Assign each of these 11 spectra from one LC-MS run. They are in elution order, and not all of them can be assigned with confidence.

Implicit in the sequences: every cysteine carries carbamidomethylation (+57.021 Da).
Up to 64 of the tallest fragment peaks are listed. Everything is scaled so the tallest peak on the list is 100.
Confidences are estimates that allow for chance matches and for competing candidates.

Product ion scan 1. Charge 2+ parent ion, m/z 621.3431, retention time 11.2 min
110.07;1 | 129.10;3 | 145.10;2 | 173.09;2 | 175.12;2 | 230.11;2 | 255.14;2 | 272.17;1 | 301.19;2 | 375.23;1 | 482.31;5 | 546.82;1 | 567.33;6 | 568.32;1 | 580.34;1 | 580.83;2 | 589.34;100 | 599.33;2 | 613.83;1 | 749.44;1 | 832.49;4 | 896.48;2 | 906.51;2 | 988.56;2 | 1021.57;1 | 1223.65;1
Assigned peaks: y(1) +R at 175.12, y(2) +P at 272.17, y(4) +PL at 482.31, b(2) +TA at 173.09, b(3) +G at 230.11, y(2)-NH3 at 255.14, y(6)-NH3 at 749.44, y(6)-NH3 2+ at 375.23, y(7)-NH3 at 896.48, a(2) at 145.10, prec-CH4SO 2+ at 589.34
Match: TAGVM[+15.9949]QRPLPR
Probability: 0.90
Molecular formula: C52H92N18O15S; Mass error: +0.5 ppm; Measured neutral mass: 1240.672 Da

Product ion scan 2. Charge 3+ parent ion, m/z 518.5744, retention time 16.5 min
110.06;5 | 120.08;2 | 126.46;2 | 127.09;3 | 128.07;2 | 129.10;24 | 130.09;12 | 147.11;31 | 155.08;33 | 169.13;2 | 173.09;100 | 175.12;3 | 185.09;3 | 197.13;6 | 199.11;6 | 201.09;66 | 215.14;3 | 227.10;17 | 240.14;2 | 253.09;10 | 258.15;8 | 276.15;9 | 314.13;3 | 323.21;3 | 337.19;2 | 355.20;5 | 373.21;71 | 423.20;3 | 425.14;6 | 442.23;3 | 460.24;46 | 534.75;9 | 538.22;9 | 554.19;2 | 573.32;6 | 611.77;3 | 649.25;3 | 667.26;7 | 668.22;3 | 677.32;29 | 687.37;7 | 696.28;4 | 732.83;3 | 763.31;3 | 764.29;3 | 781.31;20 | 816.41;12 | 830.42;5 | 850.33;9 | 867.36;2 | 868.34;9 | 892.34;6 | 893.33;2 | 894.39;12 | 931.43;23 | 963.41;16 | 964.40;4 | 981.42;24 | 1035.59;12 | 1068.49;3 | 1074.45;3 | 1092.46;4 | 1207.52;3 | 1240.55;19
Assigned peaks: y(1) +K at 147.11, y(2) +E at 276.15, y(3) +P at 373.21, y(4) +S at 460.24, y(5) +I at 573.32, y(6) +N at 687.37, y(7) +E at 816.41, y(8) +D at 931.43, y(9) +H at 1068.49, y(9) 2+ at 534.75, y(11) +GD at 1240.55, y(12) 2+ +L at 677.32, b(2) +AE at 201.09, b(8) at 867.36, y(1)-H2O at 129.10, y(1)-NH3 at 130.09, y(2)-H2O at 258.15, y(3)-H2O at 355.20, y(4)-H2O at 442.23, y(11)-H2O 2+ at 611.77, y(13)-H2O 2+ at 732.83, a(2) at 173.09, internal SP at 185.09, internal PE-CO at 199.11, internal PE at 227.10, internal DH at 253.09, internal SPE at 314.13, internal LGDH at 423.20, internal GDHD at 425.14
Match: AELGDHDENISPEK
Probability: 0.99
Molecular formula: C64H100N18O27; Mass error: +0.5 ppm; Measured neutral mass: 1552.701 Da

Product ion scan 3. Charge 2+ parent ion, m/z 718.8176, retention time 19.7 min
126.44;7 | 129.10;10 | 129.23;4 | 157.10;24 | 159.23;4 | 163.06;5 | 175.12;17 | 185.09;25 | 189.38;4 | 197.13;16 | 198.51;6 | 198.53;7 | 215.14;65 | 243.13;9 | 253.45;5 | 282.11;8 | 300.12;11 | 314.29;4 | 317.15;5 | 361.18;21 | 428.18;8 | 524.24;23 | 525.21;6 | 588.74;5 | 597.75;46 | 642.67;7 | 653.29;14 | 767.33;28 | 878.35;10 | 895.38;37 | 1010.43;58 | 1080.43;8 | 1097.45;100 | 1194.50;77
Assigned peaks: y(1) +R at 175.12, y(3) +GE at 361.18, y(4) +Y at 524.24, y(5) +E at 653.29, y(6) +N at 767.33, y(7) +Q at 895.38, y(8) +D at 1010.43, y(9) +S at 1097.45, y(10) +P at 1194.50, y(10) 2+ at 597.75, b(2) +EL at 243.13, y(7)-NH3 at 878.35, y(9)-NH3 at 1080.43, y(10)-H2O 2+ at 588.74, a(2) at 215.14, internal PS-CO at 157.10, internal PS at 185.09, internal PSD-H2O at 282.11, internal PSD at 300.12, internal PSDQ at 428.18
Match: ELPSDQNEYGER
Probability: 0.99
Molecular formula: C59H89N17O25; Mass error: -0.6 ppm; Measured neutral mass: 1435.621 Da

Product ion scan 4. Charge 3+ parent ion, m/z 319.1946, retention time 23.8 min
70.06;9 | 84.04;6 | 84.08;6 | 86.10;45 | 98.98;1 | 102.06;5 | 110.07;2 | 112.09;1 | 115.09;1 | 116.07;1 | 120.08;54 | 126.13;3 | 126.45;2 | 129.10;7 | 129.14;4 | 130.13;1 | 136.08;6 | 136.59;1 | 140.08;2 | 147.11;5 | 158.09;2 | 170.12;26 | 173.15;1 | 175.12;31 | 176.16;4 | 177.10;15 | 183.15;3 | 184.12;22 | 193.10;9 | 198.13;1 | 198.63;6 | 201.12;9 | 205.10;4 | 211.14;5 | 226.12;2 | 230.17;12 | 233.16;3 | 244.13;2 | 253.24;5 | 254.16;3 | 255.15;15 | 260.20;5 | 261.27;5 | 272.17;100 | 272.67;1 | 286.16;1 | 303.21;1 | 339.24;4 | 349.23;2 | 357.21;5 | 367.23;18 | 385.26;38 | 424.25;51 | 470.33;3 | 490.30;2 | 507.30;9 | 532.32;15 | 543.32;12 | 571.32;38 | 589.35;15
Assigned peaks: y(1) +R at 175.12, y(3) +PL at 385.26, b(5) at 571.32, b(5) 2+ at 286.16, y(1)-NH3 at 158.09, a(5) at 543.32, immonium P at 70.06, immonium E-H2O at 84.04, immonium L/I at 86.10, immonium E at 102.06, immonium R-NH3 at 112.09
Match: LARTEPLR
Probability: 0.35
Lower-ranked matches: LARTELPR, probability 0.20
These differ by one swap of neighbours.
Measured neutral mass: 954.562 Da

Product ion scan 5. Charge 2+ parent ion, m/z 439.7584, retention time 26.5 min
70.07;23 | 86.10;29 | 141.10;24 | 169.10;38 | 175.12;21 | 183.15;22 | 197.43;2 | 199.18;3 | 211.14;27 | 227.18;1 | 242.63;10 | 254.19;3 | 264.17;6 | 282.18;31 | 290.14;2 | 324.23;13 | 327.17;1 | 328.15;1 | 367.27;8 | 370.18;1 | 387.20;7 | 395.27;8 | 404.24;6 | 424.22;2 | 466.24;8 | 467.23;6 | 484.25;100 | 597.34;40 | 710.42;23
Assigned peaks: y(1) +R at 175.12, y(5) at 597.34, y(6) +I at 710.42, y(7) 2+ +P at 404.24, b(2) +AP at 169.10, b(3) +I at 282.18, b(3)-H2O at 264.17, a(2) at 141.10, a(3) at 254.19, internal PI-CO at 183.15, internal PI at 211.14, immonium P at 70.07, immonium L/I at 86.10
Match: APIPPDLR
Probability: 0.70
Measured neutral mass: 877.502 Da

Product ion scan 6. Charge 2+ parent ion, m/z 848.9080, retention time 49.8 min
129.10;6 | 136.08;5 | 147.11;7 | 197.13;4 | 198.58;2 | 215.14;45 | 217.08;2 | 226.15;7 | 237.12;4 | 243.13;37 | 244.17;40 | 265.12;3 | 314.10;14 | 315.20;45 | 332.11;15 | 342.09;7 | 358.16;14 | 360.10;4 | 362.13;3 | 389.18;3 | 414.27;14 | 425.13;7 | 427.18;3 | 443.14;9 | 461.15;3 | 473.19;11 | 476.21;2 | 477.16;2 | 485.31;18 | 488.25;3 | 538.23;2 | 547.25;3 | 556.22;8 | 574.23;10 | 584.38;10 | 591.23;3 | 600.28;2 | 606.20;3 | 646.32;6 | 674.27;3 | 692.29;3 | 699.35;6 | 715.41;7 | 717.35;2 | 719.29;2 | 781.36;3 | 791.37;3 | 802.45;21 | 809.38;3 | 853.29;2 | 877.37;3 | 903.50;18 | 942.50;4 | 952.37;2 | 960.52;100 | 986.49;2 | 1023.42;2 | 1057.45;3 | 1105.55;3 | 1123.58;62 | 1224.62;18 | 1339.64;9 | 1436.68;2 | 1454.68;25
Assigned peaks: y(1) +K at 147.11, y(2) +P at 244.17, y(3) +A at 315.20, y(4) +V at 414.27, y(5) +A at 485.31, y(6) +V at 584.38, y(7) +M at 715.41, y(8) +S at 802.45, y(9) +T at 903.50, y(10) +G at 960.52, y(11) +Y at 1123.58, y(12) +T at 1224.62, y(14) +DD at 1454.68, b(2) +LE at 243.13, b(3) +D at 358.16, b(4) +D at 473.19, b(5) +T at 574.23, y(1)-H2O at 129.10, y(2)-H2O at 226.15, y(10)-H2O at 942.50, y(14)-H2O at 1436.68, b(5)-H2O at 556.22, b(6)-H2O at 719.29, a(2) at 215.14, internal DT at 217.08, internal TY-CO at 237.12, internal TY at 265.12, internal DDT-H2O at 314.10, internal DDT at 332.11, internal EDD-H2O at 342.09, internal EDD at 360.10, internal SMVA at 389.18, internal EDDT at 461.15, immonium Y at 136.08
Match: LEDDTYGTSMVAVAPK
Probability: 0.99
Molecular formula: C73H117N17O27S; Mass error: -0.7 ppm; Measured neutral mass: 1695.801 Da

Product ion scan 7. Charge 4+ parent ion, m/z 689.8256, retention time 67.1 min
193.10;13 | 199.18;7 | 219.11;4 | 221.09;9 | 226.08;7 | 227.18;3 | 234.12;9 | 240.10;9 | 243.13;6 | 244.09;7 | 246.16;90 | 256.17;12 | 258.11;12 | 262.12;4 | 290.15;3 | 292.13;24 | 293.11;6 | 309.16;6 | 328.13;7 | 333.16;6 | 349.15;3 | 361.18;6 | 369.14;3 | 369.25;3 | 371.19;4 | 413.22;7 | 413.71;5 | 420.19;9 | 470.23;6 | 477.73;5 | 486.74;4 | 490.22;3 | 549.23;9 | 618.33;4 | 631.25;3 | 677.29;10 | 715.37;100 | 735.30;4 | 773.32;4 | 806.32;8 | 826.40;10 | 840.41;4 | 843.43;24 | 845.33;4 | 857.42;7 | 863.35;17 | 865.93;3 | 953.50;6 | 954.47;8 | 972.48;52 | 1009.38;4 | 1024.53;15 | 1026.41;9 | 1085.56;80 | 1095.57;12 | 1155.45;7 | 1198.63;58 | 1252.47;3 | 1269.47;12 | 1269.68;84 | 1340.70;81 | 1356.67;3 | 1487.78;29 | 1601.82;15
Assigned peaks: y(2) +AR at 246.16, y(3) +D at 361.18, y(4) +E at 490.22, y(5) +K at 618.33, y(6) +P at 715.37, y(7) +Q at 843.43, y(8) +E at 972.48, y(8) 2+ at 486.74, y(9) +L at 1085.56, y(10) +L at 1198.63, y(11) +A at 1269.68, y(12) +A at 1340.70, y(13) +F at 1487.78, y(14) +N at 1601.82, y(15) 2+ +E at 865.93, b(3) +AGY at 292.13, b(4) +Q at 420.19, b(5) +E at 549.23, b(6) +Q at 677.29, b(7) +E at 806.32, b(8) +G at 863.35, b(9) +Y at 1026.41, b(10) +E at 1155.45, y(7)-NH3 at 826.40, y(7)-H2O 2+ at 413.22, y(7)-NH3 2+ at 413.71, y(8)-H2O at 954.47, y(8)-H2O 2+ at 477.73, y(15)-NH3 2+ at 857.42, b(8)-H2O at 845.33, b(9)-NH3 at 1009.38, b(11)-NH3 at 1252.47, internal GY-CO at 193.10, internal LL-CO at 199.18, internal FA at 219.11, internal GY at 221.09, internal EN-H2O at 226.08, internal LL at 227.18, internal NF-CO at 234.12, internal QE-H2O at 240.10, internal LE at 243.13, internal EN at 244.09, internal AAL at 256.17, internal QE at 258.11, internal NF at 262.12, internal FAA at 290.15, internal YE at 293.11, internal NFA at 333.16, internal GYQ at 349.15, internal AALL at 369.25, internal LEQ at 371.19, internal PKED at 470.23
Match: AGYQEQEGYENFAALLEQPKEDAR
Probability: 0.99
Molecular formula: C120H178N32O43; Mass error: +0.3 ppm; Measured neutral mass: 2755.273 Da

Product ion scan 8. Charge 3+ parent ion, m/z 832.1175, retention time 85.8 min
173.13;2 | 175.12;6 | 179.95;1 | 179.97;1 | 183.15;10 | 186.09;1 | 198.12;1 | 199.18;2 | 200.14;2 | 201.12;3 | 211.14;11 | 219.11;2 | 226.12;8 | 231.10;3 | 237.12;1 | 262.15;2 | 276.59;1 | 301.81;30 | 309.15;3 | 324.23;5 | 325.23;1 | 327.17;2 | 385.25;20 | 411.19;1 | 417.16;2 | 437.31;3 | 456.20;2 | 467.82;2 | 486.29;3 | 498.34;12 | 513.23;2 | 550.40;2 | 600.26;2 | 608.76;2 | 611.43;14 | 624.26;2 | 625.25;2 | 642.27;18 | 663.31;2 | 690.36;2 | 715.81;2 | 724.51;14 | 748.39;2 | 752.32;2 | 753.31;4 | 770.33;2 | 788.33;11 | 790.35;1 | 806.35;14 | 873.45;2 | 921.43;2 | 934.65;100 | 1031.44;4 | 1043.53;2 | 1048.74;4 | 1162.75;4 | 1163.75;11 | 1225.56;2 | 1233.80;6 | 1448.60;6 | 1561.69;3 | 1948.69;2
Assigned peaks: y(1) +R at 175.12, y(3) +PL at 385.25, y(4) +I at 498.34, y(5) +L at 611.43, y(6) +L at 724.51, y(8) +PL at 934.65, y(8) 2+ at 467.82, y(10) +DI at 1162.75, y(11) +A at 1233.80, b(8) at 806.35, b(5)-H2O at 513.23, b(6)-H2O at 600.26, b(8)-H2O at 788.33, internal IP-CO at 183.15, internal PQ-CO at 198.12, internal IP at 211.14, internal PQ at 226.12, internal TE at 231.10, internal TPQ-H2O at 309.15, internal IPL at 324.23, internal TPQ at 327.17, internal TEAD at 417.16, internal IPLL at 437.31, internal PLLLI at 550.40, internal PQTEAD at 642.27
Match: EGSKESSTPQTEADIPLLLIPLR
Probability: 0.90
Molecular formula: C109H184N28O38; Mass error: -0.8 ppm; Measured neutral mass: 2493.331 Da

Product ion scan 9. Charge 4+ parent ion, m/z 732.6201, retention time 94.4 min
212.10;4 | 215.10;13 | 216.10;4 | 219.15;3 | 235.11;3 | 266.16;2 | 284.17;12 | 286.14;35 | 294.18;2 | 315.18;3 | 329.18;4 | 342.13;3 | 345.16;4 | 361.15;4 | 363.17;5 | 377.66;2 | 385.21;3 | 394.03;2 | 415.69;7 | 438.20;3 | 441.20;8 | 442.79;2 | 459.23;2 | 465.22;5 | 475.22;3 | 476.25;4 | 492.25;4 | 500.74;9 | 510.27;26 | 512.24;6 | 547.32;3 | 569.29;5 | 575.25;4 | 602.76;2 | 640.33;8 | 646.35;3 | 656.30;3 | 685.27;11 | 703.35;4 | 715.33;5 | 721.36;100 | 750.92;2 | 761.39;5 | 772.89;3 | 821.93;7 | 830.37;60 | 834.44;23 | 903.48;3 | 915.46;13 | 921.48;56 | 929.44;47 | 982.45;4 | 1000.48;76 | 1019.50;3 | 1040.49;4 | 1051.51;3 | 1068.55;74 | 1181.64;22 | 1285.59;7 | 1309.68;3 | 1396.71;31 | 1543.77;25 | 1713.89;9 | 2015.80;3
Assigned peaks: y(2) +HK at 284.17, y(4) +PE at 510.27, y(6) +PN at 721.36, y(7) +L at 834.44, y(8) +S at 921.48, y(9) +F at 1068.55, y(10) +L at 1181.64, y(11) +Q at 1309.68, y(12) +S at 1396.71, y(13) +F at 1543.77, y(14) 2+ +V at 821.93, y(15) +A at 1713.89, b(3) +SSW at 361.15, b(6) +KPE at 715.33, b(7) +D at 830.37, b(7) 2+ at 415.69, b(8) +V at 929.44, b(8) 2+ at 465.22, b(9) +A at 1000.48, b(9) 2+ at 500.74, b(12) +VDA at 1285.59, y(4)-H2O at 492.25, y(6)-H2O at 703.35, y(8)-H2O at 903.48, y(9)-NH3 at 1051.51, y(11)-H2O 2+ at 646.35, b(9)-H2O at 982.45, internal PN at 212.10, internal DV at 215.10, internal SQ at 216.10, internal FS at 235.11, internal DVA at 286.14, internal WK at 315.18, internal SQL at 329.18, internal PED at 342.13, internal FSQ-H2O at 345.16, internal FSQ at 363.17, internal DVAV at 385.21, internal PNPE at 438.20, internal PEDV at 441.20, internal FSQL at 476.25, internal PEDVA at 512.24, internal PNPEH at 575.25
Match: SSWKPEDVAVDAVFSQLFSLPNPEHK
Probability: 0.99
Molecular formula: C134H199N33O41; Mass error: +0.4 ppm; Measured neutral mass: 2926.451 Da

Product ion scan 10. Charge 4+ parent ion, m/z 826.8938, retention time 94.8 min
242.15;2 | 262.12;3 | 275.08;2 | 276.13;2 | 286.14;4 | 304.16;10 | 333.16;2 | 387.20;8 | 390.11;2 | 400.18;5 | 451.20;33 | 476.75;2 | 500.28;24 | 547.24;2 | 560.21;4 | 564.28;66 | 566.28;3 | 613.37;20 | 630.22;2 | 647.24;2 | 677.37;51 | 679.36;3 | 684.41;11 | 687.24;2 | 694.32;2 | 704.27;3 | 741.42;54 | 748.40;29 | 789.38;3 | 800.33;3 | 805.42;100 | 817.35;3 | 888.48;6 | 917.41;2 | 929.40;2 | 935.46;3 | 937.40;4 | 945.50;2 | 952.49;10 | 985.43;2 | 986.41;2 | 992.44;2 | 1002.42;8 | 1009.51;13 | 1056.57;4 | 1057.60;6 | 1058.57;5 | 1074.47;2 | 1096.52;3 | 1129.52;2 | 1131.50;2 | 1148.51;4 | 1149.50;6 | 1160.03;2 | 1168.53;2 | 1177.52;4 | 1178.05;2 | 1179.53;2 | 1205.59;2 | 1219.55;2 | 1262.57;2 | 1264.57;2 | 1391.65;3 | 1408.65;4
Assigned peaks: y(2) +ER at 304.16, y(3) +M[+15.9949] at 451.20, y(4) +L at 564.28, y(5) +L at 677.37, y(6) +A at 748.40, y(7) +G at 805.42, y(8) +F at 952.49, y(8) 2+ at 476.75, y(9) +G at 1009.51, b(3) +VAD at 286.14, b(4) +N at 400.18, b(5) +C at 560.21, b(6) +S at 647.24, b(7) +G at 704.27, b(8) +L at 817.35, b(10) +QG at 1002.42, b(11) +F at 1149.50, b(12) +L at 1262.57, y(3)-CH4SO at 387.20, y(4)-CH4SO at 500.28, y(5)-CH4SO at 613.37, y(6)-CH4SO at 684.41, y(7)-CH4SO at 741.42, y(8)-NH3 at 935.46, y(15)-NH3 at 1408.65, b(6)-NH3 at 630.22, b(7)-NH3 at 687.24, b(8)-NH3 at 800.33, b(11)-H2O at 1131.50, b(24)-NH3 2+ at 1168.53, internal LQ at 242.15, internal FGG at 262.12, internal NC at 275.08, internal FGA at 276.13, internal QGF at 333.16, internal DNC at 390.11
Match: VADNCSGLQGFLVFHSFGGGTGSGFGALLM[+15.9949]ER
Probability: 0.99
Molecular formula: C145H218N40O45S2; Mass error: +0.6 ppm; Measured neutral mass: 3303.546 Da

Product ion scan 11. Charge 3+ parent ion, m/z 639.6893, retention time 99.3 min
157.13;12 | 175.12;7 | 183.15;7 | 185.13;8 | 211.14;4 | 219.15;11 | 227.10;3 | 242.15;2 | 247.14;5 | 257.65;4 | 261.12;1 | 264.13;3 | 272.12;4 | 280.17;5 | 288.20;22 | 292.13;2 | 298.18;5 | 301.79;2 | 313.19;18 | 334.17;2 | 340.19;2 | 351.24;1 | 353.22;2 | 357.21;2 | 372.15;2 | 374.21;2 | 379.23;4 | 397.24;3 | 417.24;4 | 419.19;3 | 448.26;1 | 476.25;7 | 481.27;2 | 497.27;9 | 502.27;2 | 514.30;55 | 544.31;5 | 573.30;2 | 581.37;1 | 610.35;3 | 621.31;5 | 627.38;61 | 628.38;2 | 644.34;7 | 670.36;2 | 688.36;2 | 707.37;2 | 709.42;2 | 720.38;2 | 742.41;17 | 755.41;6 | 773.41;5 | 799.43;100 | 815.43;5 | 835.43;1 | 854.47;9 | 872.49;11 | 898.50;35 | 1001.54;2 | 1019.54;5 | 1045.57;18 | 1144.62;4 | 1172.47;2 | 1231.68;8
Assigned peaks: y(1) +R at 175.12, y(2) +L at 288.20, y(3) +E at 417.24, y(4) +P at 514.30, y(4) 2+ at 257.65, y(5) +I at 627.38, y(6) +D at 742.41, y(7) +G at 799.43, y(8) +V at 898.50, y(9) +F at 1045.57, y(11) +SV at 1231.68, b(2) +AL at 185.13, b(3) +Q at 313.19, b(4) +Y at 476.25, b(5) +P at 573.30, b(7) +IS at 773.41, b(8) +V at 872.49, b(9) +F at 1019.54, y(4)-NH3 at 497.27, y(5)-NH3 at 610.35, b(7)-H2O at 755.41, b(8)-H2O at 854.47, b(9)-H2O at 1001.54, a(2) at 157.13, a(4) at 448.26, internal PI-CO at 183.15, internal PI at 211.14, internal VF-CO at 219.15, internal PE at 227.10, internal LQ at 242.15, internal VF at 247.14, internal YP at 261.12, internal QY-CO at 264.13, internal VGD at 272.12, internal PIS-H2O at 280.17, internal QY at 292.13, internal PIS at 298.18, internal SVF at 334.17, internal IPE at 340.19, internal YPI at 374.21, internal PISV at 397.24, internal FVGD at 419.19, internal LQYP at 502.27, internal PISVF at 544.31
Match: ALQYPISVFVGDIPELR
Probability: 0.99
Molecular formula: C90H141N21O25; Mass error: +2.8 ppm; Measured neutral mass: 1916.046 Da

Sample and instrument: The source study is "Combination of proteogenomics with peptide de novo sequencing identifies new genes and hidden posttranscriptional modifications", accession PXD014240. Sample source (organism): Sordaria macrospora. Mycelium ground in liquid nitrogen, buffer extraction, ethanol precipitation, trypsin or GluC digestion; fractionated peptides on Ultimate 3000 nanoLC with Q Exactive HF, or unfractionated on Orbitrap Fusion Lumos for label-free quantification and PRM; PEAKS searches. Recorded for this sample: strain: R19027 (wild type); genotype: wild type; genome: PRJNA391581; material: mycelium; time: 7 days; medium: BMM liquid medium; method: trypsin digestion, pH 8. Digested with trypsin.